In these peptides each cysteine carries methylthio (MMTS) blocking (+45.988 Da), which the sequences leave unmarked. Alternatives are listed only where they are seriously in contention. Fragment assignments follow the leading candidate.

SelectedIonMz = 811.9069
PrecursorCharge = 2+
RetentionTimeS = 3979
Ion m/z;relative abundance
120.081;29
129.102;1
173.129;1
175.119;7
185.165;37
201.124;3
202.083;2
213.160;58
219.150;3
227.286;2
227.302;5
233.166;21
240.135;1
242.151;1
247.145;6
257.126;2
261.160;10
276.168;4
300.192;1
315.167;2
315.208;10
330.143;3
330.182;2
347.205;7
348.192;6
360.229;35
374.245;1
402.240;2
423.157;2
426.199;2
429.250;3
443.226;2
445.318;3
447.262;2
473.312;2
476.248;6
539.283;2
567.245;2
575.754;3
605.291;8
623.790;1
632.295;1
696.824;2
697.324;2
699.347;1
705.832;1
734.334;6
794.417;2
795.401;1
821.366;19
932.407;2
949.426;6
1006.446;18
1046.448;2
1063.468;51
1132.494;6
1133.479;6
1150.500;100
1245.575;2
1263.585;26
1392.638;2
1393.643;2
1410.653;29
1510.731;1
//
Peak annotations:
y1	175.119
y2	276.168
y3	347.205
y4	476.248
y5	605.291
y6	734.334
y7	821.366
y8	949.426
y9	1006.446
y10	1063.468
y11	1150.500
y11++	575.754
y12	1263.585
y12++	632.295
y13	1410.653
y13++	705.832
b2	213.160
b3	360.229
b4	473.312
y3-NH3	330.182
y10-NH3	1046.448
y11-H2O	1132.494
y11-NH3	1133.479
y11-NH3++	567.245
y12-H2O	1245.575
y13-H2O	1392.638
y13-H2O++	696.824
y13-NH3++	697.324
a2	185.165
a4	445.318
internal LS-CO	173.129
internal LS	201.124
internal SGG	202.083
internal VF-CO	219.150
internal FL-CO	233.166
internal VF	247.145
internal FL	261.160
internal LSGG	315.167
internal SGGQ	330.143
internal FLS	348.192
internal VFLS	447.262
Imm-F	120.081
y13-H2O 13C	1393.643
Ranked matches:
  IVFLSGGQSEEEATR: near certain
Modifications: none | Formula: C69H111N19O26 | Precursor error: +2.8 ppm | Matched intensity: 92% | Cleavages seen: 13 of 14 | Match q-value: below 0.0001 | Precursor neutral mass: 1621.799 Da

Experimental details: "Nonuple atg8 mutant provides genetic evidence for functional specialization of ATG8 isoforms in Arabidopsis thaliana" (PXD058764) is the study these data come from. The sample under study is from Arabidopsis thaliana. The study tests whether the nine ATG8 isoforms of Arabidopsis thaliana have specialised functions, using a nonuple atg8 mutant complemented with single isoforms. Proximity labelling proteomics (TurboID fused to ATG8A or ATG8H, with TurboID alone as control) in seedlings under nitrogen starvation or control medium identifies isoform-specific interactors. Digest: trypsin. Spectra were recorded on Orbitrap Exploris 480 using HCD fragmentation.